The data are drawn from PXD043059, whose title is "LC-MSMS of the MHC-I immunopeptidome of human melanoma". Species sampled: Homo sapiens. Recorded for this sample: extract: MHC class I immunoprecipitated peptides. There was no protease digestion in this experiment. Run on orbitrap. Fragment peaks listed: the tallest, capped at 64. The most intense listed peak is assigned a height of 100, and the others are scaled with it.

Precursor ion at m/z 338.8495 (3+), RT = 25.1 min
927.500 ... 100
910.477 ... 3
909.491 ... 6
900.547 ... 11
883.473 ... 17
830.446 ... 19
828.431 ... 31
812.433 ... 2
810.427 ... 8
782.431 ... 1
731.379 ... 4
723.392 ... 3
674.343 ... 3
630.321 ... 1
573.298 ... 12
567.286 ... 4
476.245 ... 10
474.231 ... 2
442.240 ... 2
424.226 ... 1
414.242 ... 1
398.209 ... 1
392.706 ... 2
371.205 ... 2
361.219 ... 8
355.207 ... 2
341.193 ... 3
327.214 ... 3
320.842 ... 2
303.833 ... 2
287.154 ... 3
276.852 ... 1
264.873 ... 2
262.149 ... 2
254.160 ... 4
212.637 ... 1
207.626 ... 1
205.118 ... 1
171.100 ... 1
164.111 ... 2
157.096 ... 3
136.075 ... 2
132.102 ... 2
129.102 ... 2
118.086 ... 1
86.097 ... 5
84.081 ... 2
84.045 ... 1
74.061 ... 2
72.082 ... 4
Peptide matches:
#1 SPRTPDRVS | 0.99
Mods: none
Formula: C41H71N15O15
Matched intensity: 67%
Backbone bonds with an ion: 8 of 8
From protein: Neuroendocrine protein 7B2 (SCG5, P05408)
Position in protein: 28-36
Interpreted peaks:
m/z 205.118: y2
m/z 361.219: y3
m/z 476.245: y4
m/z 573.298: y5
m/z 287.154: y5(2+)
m/z 674.343: y6
m/z 830.446: y7
m/z 927.500: y8
m/z 341.193: b3
m/z 171.100: b3(2+)
m/z 442.240: b4
m/z 810.427: b7
m/z 909.491: b8
m/z 812.433: y7-18
m/z 910.477: y8-17
m/z 424.226: b4-18
m/z 157.096: a2
m/z 414.242: a4
m/z 782.431: a7
m/z 254.160: int. PR
m/z 355.207: int. PRT
m/z 371.205: int. DRV
m/z 567.286: int. PRTPD
m/z 723.392: int. PRTPDR
m/z 72.082: immonium V
m/z 74.061: immonium T